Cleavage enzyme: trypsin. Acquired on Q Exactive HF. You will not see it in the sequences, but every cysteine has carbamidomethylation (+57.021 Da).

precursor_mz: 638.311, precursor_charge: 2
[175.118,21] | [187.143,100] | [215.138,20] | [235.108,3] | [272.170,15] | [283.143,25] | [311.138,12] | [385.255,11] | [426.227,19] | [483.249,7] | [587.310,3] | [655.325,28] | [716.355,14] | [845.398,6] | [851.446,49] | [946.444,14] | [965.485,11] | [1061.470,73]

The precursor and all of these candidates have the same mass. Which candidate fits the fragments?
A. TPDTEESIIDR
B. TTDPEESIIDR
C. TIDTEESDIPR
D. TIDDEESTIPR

TIDTEESDIPR, choice C.

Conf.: 90%
Interpreted peaks: y1 = 175.12, a2 = 187.14, b2 = 215.14, y2 = 272.17, y3 = 385.26, y4-NH3 = 483.25, y5 = 587.31, y6 = 716.36, y7 = 845.40, y8 = 946.44, y9 = 1061.47